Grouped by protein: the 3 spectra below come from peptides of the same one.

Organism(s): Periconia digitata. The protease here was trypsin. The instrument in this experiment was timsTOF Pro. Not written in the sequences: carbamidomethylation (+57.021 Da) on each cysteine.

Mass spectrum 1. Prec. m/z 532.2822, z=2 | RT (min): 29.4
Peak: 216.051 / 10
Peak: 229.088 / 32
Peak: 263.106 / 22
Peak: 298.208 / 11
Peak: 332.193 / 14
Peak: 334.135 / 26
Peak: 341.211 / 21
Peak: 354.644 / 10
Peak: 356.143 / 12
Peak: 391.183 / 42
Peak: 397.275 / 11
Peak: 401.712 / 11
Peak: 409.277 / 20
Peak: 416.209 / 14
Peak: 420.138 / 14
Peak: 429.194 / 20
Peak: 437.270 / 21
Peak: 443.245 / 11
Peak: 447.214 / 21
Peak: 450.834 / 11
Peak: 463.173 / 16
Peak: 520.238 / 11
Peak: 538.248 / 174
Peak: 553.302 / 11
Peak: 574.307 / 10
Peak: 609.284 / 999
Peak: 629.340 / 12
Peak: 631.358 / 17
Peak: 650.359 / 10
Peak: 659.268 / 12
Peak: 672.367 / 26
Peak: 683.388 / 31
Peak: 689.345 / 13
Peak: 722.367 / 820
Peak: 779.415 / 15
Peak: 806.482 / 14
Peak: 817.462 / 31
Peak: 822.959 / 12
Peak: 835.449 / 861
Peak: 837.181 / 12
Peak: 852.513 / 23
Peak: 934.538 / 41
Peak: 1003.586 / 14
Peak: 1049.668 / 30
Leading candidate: EVLIAFDEK
Confidence: firm, 99%
Fragment assignments: y_3 391.18 | y_4 538.25 | y_5 609.28 | y_6 722.37 | y_7 835.45 | y_4-H2O 520.24 | b_4-H2O 437.27 | int. IAF 332.19 | int. AFD 334.14

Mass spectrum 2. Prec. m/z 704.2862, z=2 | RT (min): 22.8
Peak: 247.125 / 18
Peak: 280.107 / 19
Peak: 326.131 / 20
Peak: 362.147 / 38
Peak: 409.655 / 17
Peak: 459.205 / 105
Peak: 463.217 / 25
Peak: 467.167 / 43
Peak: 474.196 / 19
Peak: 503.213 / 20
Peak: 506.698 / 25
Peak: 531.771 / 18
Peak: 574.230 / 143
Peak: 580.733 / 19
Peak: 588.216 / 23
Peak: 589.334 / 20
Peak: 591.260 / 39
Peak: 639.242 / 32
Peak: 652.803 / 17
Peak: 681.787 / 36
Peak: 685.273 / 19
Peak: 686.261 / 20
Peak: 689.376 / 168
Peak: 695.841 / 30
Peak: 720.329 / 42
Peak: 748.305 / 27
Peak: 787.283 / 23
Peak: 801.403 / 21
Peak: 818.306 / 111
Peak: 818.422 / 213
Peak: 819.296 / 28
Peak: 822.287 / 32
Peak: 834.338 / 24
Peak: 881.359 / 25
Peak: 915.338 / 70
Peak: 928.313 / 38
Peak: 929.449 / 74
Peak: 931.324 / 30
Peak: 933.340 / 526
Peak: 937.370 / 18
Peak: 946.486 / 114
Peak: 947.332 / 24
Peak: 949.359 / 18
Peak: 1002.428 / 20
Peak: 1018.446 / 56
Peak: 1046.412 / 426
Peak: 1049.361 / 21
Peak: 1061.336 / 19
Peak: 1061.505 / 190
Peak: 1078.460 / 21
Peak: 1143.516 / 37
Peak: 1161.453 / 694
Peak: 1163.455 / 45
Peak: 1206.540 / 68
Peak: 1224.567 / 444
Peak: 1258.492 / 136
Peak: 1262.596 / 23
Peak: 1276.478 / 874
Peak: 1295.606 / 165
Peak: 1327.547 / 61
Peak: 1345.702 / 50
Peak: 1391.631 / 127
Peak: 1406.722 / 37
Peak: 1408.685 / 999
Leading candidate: KSDGADEDDLDDI
Confidence: firm, 99%
Fragment assignments: y_2 247.13 | y_3 362.15 | y_7 834.34 | y_8 949.36 | b_8 818.31 | b_8 2+ 409.66 | b_9 933.34 | b_9 2+ 467.17 | b_10 1046.41 | b_11 1161.45 | b_12 1276.48 | b_7-H2O 685.27 | b_7-NH3 686.26 | b_9-H2O 915.34 | b_12-H2O 1258.49
Likely interfering peptide: LAYDQETDNLVK (2+), giving b_4 463.22 | y_6 689.38 | y_7 818.42 | y_9 1061.51 | y_10 1224.57 | y_11 1295.61

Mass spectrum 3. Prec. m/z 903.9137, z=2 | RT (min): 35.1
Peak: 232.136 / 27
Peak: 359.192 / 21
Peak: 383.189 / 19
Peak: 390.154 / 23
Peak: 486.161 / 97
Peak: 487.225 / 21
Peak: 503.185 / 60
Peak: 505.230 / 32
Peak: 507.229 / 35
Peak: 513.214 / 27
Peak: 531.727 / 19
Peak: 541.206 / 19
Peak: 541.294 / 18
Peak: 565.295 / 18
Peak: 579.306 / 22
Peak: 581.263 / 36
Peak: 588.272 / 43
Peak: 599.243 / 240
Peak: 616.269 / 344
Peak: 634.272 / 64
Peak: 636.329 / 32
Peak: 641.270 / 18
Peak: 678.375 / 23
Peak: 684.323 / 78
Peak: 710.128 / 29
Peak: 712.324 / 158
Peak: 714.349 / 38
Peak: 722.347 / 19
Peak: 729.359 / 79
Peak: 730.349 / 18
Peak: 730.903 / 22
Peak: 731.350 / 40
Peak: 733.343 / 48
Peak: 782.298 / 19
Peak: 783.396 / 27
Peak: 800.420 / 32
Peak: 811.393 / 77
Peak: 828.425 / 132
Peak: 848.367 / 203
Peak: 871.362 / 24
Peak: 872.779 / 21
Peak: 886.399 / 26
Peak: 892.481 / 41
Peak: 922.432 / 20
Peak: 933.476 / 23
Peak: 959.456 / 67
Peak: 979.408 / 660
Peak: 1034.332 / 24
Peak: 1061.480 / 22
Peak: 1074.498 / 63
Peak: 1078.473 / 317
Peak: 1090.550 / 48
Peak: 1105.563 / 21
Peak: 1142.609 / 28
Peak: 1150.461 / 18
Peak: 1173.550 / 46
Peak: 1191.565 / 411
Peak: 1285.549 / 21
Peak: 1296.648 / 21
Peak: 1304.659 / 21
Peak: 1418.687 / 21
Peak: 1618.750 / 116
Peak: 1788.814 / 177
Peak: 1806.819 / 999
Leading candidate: GMAENILVMDVEGTDGR
Confidence: firm, 99%
Fragment assignments: y_2 232.14 | y_5 505.23 | y_6 634.27 | y_7 733.34 | y_8 848.37 | y_9 979.41 | y_10 1078.47 | y_11 1191.57 | y_12 1304.66 | y_13 1418.69 | y_15 1618.75 | b_5 503.19 | b_6 616.27 | b_7 729.36 | b_8 828.43 | b_9 959.46 | b_10 1074.50 | b_11 1173.55 | y_5-H2O 487.23 | b_5-NH3 486.16 | b_6-NH3 599.24 | b_7-NH3 712.32 | b_8-NH3 811.39 | b_12-NH3 1285.55 | a_6 588.27 | p 1806.82

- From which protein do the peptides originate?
  GB1/RHD3-type G domain-containing protein (SEY1, A0A9W4U740).

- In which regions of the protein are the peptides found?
  GMAENILVMDVEGTDGR (128-144), EVLIAFDEK (355-363), KSDGADEDDLDDI (870-882).

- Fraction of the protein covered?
  4% of the protein: 39 of 882 residues.